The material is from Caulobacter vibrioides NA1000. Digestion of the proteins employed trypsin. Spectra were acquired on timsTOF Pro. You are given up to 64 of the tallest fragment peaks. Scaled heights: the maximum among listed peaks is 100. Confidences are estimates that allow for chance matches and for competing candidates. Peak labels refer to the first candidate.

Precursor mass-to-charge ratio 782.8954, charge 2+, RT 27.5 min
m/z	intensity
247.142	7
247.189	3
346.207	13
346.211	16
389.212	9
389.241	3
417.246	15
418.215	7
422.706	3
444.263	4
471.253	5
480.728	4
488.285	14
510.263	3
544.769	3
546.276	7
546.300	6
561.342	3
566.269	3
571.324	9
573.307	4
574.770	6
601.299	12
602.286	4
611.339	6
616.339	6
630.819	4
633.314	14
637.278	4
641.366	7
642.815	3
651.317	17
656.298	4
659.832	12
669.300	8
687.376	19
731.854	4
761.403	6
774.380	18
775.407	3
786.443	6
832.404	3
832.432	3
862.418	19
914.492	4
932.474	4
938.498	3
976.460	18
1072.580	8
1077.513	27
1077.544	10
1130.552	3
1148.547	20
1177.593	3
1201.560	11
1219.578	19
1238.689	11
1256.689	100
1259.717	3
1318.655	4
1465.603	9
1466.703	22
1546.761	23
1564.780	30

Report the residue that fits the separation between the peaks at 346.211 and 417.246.
Between the peaks lies a gap of 71.035, matching alanine (A), for which the residue mass is 71.037.

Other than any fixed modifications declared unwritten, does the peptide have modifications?
No reportable modification.

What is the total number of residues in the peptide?
It contains 14 residues.

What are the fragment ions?
418.215 y3+ +GWR; 546.276 y4+ +Q; 633.314 y5+ +S; 862.418 y7+ +QT; 976.460 y8+ +N; 1077.513 y9+ +T; 1148.547 y10+ +A; 574.770 y10++; 1219.578 y11+ +A; 1318.655 y12+ +V; 659.832 y12++; 247.142 b2+ +VF; 346.211 b3+ +V; 417.246 b4+ +A; 488.285 b5+ +A; 932.474 b9+; 422.706 y7-H2O++; 566.269 y10-NH3++; 1201.560 y11-H2O+; 601.299 y11-H2O++; 651.317 y12-NH3++; 571.324 b6-H2O+; 1130.552 b11-NH3+; 774.380 precursor-NH3++; 1564.780 precursor+

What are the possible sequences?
{"VFVAATNQTSQGWR": 0.99}

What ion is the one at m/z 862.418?
Ion: y7+. m/z: 862.418. Corresponds to the last 7 residues (QTSQGWR), charge 1+.

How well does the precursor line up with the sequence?
The m/z should be 782.8970 in theory, so the error is -2.0 ppm.